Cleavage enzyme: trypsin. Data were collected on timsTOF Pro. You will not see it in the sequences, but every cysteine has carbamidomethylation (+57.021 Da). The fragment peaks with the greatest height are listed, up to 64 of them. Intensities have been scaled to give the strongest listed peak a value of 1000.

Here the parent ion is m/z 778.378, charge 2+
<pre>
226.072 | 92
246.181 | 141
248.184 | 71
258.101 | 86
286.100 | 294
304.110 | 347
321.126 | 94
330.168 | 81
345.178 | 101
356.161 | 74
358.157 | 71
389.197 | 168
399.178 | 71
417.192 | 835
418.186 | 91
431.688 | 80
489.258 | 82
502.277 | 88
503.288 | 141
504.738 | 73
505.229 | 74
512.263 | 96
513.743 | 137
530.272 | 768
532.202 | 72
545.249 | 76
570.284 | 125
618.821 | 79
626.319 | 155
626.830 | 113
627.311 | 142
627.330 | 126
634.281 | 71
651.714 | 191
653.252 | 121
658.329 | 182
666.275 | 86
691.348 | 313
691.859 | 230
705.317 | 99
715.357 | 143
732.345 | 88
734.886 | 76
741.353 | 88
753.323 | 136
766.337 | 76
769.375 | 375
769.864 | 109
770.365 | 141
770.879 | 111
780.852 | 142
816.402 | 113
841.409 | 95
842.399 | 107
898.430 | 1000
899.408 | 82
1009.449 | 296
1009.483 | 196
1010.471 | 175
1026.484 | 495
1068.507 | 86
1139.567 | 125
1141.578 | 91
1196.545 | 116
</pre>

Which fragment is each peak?
y2 +VK = 246.181; y4 +QD = 489.258; y5 +H = 626.319; y7 +TN = 841.409; y8 +G = 898.430; y9 +Q = 1026.484; y9^2 = 513.743; y10 +I = 1139.567; y10^2 = 570.284; y11^2 +L = 626.830; y12^2 +E = 691.348; b3 +SSE = 304.110; b4 +L = 417.192; b5 +I = 530.272; b6 +Q = 658.329; b7 +G = 715.357; b8 +T = 816.402; b13^2 = 705.317; y9-17 = 1009.449; y9-18^2 = 504.738; y9-17^2 = 505.229; b3-18 = 286.100; b4-18 = 399.178; b5-18 = 512.263; a4 = 389.197; a5 = 502.277; precursor-18^2 = 769.375; precursor-17^2 = 769.864; y11^2 iso1 = 627.330; precursor-17^2 iso1 = 770.365

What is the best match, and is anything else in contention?
SSELIQGTNHQDVK
Conf.: secure

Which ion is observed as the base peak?
The ion at m/z 898.430 is y8, corresponding to the last 8 residues (GTNHQDVK), charge 1+.

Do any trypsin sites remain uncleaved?
None.

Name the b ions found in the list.
b3, b4, b5, b6, b7, b8 and b13.